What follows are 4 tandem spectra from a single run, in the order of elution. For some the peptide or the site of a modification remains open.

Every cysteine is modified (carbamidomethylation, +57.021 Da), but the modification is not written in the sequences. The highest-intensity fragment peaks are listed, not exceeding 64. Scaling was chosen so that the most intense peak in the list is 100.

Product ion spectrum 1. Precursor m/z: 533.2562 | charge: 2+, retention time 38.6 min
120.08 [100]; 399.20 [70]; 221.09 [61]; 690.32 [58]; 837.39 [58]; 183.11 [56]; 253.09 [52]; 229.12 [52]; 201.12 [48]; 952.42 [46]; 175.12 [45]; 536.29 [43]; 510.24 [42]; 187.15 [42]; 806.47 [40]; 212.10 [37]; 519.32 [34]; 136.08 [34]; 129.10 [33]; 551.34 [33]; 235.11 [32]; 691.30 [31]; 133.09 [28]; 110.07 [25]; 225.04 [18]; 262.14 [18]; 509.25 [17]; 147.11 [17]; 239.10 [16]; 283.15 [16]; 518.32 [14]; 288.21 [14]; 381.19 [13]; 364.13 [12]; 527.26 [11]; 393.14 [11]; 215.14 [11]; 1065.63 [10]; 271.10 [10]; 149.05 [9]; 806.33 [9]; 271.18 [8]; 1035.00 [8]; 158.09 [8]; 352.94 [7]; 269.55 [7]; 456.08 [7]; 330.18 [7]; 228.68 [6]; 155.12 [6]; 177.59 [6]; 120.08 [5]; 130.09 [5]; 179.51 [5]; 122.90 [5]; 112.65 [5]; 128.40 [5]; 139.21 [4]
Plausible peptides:
- IDFYQHDK: weak, 50%
- LDFYQHDK: weak, 50%
Peak labels (top candidate): imm(F) 120.08, y3 399.20, y5 690.32, y6 837.39, internal HD 253.09, b2 229.12, a2 201.12, y7 952.42, y4-NH3 510.24, imm(Y) 136.08, y1-H2O 129.10, imm(H) 110.07, y2 262.14, y4-H2O 509.25, y1 147.11, y3-H2O 381.19, y4 527.26, y1-NH3 130.09

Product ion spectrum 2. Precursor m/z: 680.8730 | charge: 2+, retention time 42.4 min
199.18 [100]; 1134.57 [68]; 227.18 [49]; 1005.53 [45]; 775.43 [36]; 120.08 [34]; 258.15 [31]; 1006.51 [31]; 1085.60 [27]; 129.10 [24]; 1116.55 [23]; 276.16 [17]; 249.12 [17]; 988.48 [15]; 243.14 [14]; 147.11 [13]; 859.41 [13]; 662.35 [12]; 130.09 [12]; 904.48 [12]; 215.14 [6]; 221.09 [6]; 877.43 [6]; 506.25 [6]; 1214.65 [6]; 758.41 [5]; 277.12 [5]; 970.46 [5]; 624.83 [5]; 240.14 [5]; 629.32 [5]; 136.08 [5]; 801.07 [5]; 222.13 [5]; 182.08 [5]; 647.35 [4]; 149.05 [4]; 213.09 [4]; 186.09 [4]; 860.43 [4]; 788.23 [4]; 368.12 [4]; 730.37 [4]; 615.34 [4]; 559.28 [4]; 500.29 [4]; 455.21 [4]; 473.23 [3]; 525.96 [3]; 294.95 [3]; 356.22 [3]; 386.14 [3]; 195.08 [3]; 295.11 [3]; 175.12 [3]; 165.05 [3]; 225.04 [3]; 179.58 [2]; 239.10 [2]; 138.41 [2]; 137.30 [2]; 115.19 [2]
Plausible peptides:
- ILETELRTEEK: very strong, 99%
Theoretical neutral mass: 1359.7246 Da
Bond coverage: 8 of 10
From protein: Glucocorticoid modulatory element-binding protein 1 (GMEB1, Q9Y692)
Location: 541-551
Peak labels: a2 199.18, y9 1134.57, b2 227.18, y8 1005.53, y6 775.43, y2-H2O 258.15, b9 1085.60, y1-H2O 129.10, y9-H2O 1116.55, y2 276.16, internal LE 243.14, y1 147.11, y5 662.35, y1-NH3 130.09, y7 904.48, internal LE-CO 215.14, y4 506.25, b10 1214.65, y6-NH3 758.41, y10-H2O²⁺ 615.34, y9-NH3²⁺ 559.28, internal TELR 500.29, internal LETE 473.23, b3 356.22

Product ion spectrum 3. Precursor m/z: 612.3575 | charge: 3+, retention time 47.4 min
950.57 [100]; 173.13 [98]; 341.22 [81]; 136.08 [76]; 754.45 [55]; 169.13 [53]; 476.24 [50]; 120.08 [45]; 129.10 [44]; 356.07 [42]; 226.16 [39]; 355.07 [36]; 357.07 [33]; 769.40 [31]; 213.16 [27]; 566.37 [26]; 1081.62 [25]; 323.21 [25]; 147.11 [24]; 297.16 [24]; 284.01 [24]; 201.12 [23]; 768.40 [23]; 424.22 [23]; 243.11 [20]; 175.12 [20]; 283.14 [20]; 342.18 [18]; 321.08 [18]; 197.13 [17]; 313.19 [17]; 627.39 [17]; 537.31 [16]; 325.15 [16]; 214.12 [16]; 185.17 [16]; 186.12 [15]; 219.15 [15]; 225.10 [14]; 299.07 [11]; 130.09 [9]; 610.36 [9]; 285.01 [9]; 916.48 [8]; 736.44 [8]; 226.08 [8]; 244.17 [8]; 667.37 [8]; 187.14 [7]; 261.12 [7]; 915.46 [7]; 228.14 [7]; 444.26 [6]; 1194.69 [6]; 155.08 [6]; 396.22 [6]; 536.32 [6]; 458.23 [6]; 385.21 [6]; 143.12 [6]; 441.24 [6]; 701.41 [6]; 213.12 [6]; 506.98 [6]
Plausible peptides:
- TVQNVVLMPVSTPKPPK: very strong, 99%
Theoretical neutral mass: 1834.0386 Da
Bond coverage: 9 of 16
From protein: Glucocorticoid modulatory element-binding protein 1 (GMEB1, Q9Y692)
Location: 362-378
Peak labels: y9 950.57, a2 173.13, y3 341.22, b7 754.45, y1-H2O 129.10, y2-H2O 226.16, y5 566.37, b10 1081.62, y3-H2O 323.21, y1 147.11, b2 201.12, internal VQN 342.18, internal NVV 313.19, y1-NH3 130.09, internal PVSTPK 610.36, b7-H2O 736.44, y2 244.17, y11 1194.69, internal PVST 385.21, internal VQNV 441.24

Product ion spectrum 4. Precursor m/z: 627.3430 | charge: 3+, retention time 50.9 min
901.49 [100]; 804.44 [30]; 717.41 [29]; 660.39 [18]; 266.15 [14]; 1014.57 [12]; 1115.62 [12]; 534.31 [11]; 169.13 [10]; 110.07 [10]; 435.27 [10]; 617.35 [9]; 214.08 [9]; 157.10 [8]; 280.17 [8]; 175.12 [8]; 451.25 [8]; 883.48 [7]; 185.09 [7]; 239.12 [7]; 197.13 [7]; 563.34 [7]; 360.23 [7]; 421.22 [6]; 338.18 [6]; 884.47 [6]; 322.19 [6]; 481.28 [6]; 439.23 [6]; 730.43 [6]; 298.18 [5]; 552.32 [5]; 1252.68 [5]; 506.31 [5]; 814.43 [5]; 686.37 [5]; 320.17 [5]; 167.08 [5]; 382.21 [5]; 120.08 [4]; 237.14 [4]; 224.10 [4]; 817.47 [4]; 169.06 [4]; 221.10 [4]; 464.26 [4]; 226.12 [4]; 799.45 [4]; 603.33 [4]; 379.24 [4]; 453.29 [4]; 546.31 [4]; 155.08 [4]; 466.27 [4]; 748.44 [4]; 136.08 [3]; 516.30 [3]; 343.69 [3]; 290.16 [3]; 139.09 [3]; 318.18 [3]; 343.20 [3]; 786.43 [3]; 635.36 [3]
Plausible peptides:
- GSSPVTVHTLPSGPQLFR: very strong, 99%
Theoretical neutral mass: 1878.9952 Da
Bond coverage: 11 of 17
From protein: Glucocorticoid modulatory element-binding protein 1 (GMEB1, Q9Y692)
Location: 430-447
Peak labels: y8 901.49, y7 804.44, y6 717.41, y5 660.39, y9 1014.57, y10 1115.62, internal PVTVH 534.31, internal PV-CO 169.13, imm(H) 110.07, y3 435.27, b3-H2O 214.08, internal SP-CO 157.10, internal PVT-H2O 280.17, y1 175.12, y8²⁺ 451.25, y8-H2O 883.48, internal SP 185.09, internal HT 239.12, internal PV 197.13, y4 563.34, internal TVH 338.18, y8-NH3 884.47, y2 322.19, internal TVHT 439.23, internal PVT 298.18, y11 1252.68, internal TVH-H2O 320.17, internal SP-H2O 167.08, imm(F) 120.08, internal VH 237.14, internal HT-H2O 221.10, internal PQ 226.12, y4-NH3 546.31, internal GP 155.08, y7-H2O 786.43, internal PVTVHT 635.36

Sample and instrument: The biological source of the sample is Homo sapiens. Fragmented using HCD.